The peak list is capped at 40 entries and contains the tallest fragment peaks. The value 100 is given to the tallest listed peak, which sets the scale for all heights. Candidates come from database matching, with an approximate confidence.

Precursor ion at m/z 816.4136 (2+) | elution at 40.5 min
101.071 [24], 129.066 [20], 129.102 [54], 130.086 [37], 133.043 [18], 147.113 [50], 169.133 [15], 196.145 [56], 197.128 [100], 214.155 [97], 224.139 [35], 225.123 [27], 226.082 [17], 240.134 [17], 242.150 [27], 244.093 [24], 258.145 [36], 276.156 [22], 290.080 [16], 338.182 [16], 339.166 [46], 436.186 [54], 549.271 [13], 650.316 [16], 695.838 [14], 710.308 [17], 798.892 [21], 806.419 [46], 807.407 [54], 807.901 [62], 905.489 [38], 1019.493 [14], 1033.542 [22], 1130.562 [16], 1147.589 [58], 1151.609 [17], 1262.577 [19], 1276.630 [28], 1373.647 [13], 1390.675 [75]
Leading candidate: QLNENQVRTLC[Carbamidomethyl]EK
Confidence: firm
Mods: carbamidomethylation on C11 | Elemental formula: C66H114N22O24S | Theoretical neutral mass: 1630.8097 Da | Protein match: Serine/threonine-protein phosphatase 2A catalytic subunit beta isoform (Ppp2cb, P62715) | Location: 22-34
Identified fragments:
ion	m/z
a2	214.155
y11	1390.675
p-NH3²⁺	807.901
y9	1147.589
y3	436.186
y1-H2O	129.102
p-H2O²⁺	807.407
y1	147.113
y6	806.419
b3-NH3	339.166
y7	905.489
y1-NH3	130.086
y2-H2O	258.145
b2-H2O	224.139
y10	1276.630
b2	242.150
b2-NH3	225.123
internal NE	244.093
a1	101.071
y8	1033.542
y2	276.156
imm(C(cam))	133.043
b6-NH3	710.308
internal NE-H2O	226.082
y5	650.316
y9-NH3	1130.562
internal C[Carbamidomethyl]E	290.080
b3-H2O	338.182
y11²⁺	695.838
y11-NH3	1373.647
y4	549.271

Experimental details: Biological source: Mus musculus. Recorded for this sample: fraction: SAX fraction pH 11. Peptides were produced with trypsin as the protease. MS2 fragmentation method: HCD.